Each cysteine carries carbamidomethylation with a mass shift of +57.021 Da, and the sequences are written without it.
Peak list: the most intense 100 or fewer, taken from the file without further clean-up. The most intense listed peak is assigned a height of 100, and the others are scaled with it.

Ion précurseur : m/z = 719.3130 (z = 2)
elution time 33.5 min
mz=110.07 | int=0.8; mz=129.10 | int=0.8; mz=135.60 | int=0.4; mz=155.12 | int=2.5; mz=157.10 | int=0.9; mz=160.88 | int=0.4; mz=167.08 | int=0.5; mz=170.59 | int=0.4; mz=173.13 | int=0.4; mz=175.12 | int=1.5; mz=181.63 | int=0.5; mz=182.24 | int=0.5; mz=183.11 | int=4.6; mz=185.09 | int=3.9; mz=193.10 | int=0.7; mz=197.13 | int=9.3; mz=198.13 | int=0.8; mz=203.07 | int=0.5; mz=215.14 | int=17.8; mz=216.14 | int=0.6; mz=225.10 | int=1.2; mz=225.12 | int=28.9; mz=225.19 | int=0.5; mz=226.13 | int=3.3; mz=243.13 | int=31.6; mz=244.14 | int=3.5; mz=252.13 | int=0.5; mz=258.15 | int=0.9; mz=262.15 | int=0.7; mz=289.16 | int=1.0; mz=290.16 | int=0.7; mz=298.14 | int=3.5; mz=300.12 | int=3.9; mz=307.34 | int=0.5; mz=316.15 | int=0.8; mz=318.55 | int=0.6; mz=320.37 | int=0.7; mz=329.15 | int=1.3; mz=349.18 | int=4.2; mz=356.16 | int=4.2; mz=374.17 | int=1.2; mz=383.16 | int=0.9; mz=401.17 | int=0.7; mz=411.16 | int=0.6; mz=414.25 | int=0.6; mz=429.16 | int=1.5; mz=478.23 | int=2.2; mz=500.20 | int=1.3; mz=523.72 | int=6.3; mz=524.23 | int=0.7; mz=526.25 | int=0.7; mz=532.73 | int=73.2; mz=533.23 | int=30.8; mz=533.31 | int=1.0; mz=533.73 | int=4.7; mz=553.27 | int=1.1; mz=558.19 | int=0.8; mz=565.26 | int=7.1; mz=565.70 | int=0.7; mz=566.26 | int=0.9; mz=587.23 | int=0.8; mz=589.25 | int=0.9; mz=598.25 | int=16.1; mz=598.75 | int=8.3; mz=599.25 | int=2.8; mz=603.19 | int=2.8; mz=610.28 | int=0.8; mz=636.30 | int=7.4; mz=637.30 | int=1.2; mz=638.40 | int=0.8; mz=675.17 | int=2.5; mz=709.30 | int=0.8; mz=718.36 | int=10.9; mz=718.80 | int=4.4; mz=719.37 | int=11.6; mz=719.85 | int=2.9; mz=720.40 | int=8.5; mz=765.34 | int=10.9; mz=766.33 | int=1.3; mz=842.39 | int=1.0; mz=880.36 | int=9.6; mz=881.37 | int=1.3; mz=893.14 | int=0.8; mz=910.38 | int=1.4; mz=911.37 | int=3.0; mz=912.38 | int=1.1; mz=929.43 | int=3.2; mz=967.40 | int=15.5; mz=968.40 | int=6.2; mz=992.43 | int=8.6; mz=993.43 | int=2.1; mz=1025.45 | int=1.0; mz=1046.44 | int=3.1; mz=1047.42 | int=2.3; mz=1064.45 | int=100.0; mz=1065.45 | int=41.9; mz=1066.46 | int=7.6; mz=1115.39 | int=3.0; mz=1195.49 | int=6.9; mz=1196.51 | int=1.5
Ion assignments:
175.12  y1
262.15  y2
349.18  y3
478.23  y4
565.26  y5
636.30  y6
765.34  y7
880.36  y8
967.40  y9
1064.45  y10
532.73  y10^2
1195.49  y11
598.25  y11^2
243.13  b2
374.17  b3
1046.44  y10-18
1047.42  y10-17
523.72  y10-18^2
589.25  y11-18^2
225.12  b2-18
356.16  b3-18
215.14  a2
157.10  int. PS-28
167.08  int. PS-18
185.09  int. PS
203.07  int. SD
300.12  int. PSD
429.16  int. PSDE
500.20  int. PSDEA
587.23  int. PSDEAS
216.14  a2+i
226.13  b2-18+i
244.14  b2+i
524.23  y10-18^2+i
533.23  y10^2+i
533.73  y10^2+2i
598.75  y11^2+i
637.30  y6+i
881.37  y8+i
968.40  y9+i
1065.45  y10+i
1066.46  y10+2i
1196.51  y11+i
Best candidate: (+42.01)-SLMPSDEASESSR (confidence 99%)
PTMs: acetylation on the N-terminus
Monoisotopic mass: 1436.6089 Da
Mass error: +1.7 ppm
Explained intensity: 80%
Bonds covered: 11 of 12
Protein's organism: Homo sapiens
Precursor neutral mass: 1436.611 Da
Order not fixed by the main ion series: S1-L2

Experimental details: The material is from Homo sapiens. Precursor fragmentation: HCD.